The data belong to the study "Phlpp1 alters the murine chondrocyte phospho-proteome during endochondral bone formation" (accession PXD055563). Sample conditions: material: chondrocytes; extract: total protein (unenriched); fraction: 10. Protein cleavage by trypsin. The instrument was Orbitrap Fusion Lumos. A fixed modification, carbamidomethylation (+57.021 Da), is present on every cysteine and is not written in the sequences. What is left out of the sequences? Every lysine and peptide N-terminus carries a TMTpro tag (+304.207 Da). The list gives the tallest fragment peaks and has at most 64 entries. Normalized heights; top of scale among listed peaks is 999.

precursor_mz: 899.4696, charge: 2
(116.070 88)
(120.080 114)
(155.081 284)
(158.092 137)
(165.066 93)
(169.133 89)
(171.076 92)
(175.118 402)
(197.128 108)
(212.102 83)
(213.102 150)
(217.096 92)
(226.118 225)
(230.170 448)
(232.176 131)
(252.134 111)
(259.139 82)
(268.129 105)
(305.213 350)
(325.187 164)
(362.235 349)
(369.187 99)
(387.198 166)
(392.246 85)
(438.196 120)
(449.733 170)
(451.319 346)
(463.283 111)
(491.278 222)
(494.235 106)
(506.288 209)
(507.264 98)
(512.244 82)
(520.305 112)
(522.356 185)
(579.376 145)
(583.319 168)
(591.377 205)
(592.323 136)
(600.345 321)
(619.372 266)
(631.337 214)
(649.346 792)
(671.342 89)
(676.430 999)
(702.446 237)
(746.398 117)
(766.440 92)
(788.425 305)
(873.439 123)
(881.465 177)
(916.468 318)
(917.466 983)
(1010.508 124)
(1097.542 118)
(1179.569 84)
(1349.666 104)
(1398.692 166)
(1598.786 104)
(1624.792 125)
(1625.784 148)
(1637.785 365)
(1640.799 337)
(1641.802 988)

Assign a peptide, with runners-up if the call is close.
GSGIFDESTPVQTR, almost certain

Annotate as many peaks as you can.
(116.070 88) [unknown]
(120.080 114) [Imm-F]
(155.081 284) [unknown]
(158.092 137) [y1-NH3]
(165.066 93) [unknown]
(169.133 89) [unknown]
(171.076 92) [unknown]
(175.118 402) [y1]
(197.128 108) [unknown]
(212.102 83) [unknown]
(213.102 150) [unknown]
(217.096 92) [unknown]
(226.118 225) [unknown]
(230.170 448) [unknown]
(232.176 131) [unknown]
(252.134 111) [unknown]
(259.139 82) [y2-NH3]
(268.129 105) [unknown]
(305.213 350) [whole tag]
(325.187 164) [internal-PVQ]
(362.235 349) [b1]
(369.187 99) [unknown]
(387.198 166) [y3-NH3]
(392.246 85) [unknown]
(438.196 120) [unknown]
(449.733 170) [unknown]
(451.319 346) [unknown]
(463.283 111) [unknown]
(491.278 222) [unknown]
(494.235 106) [unknown]
(506.288 209) [b3]
(507.264 98) [unknown]
(512.244 82) [unknown]
(520.305 112) [unknown]
(522.356 185) [unknown]
(579.376 145) [unknown]
(583.319 168) [y5-NH3]
(591.377 205) [a4]
(592.323 136) [unknown]
(600.345 321) [y5]
(619.372 266) [b4]
(631.337 214) [unknown]
(649.346 792) [unknown]
(671.342 89) [unknown]
(676.430 999) [unknown]
(702.446 237) [unknown]
(746.398 117) [unknown]
(766.440 92) [b5]
(788.425 305) [y7]
(873.439 123) [unknown]
(881.465 177) [b6]
(916.468 318) [unknown]
(917.466 983) [y8]
(1010.508 124) [b7]
(1097.542 118) [b8]
(1179.569 84) [y10]
(1349.666 104) [y12]
(1398.692 166) [unknown]
(1598.786 104) [unknown]
(1624.792 125) [unknown]
(1625.784 148) [unknown]
(1637.785 365) [unknown]
(1640.799 337) [unknown]
(1641.802 988) [unknown]

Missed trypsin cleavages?
No missed cleavages.

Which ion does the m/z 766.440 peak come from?
The annotation at m/z 766.440 is b5, which stands for the first 5 residues (GSGIF), charge 1+.

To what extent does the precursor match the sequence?
Error in ppm: +1.0 (calculated m/z 899.4687).

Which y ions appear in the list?
y1, y5, y7, y8, y10 and y12.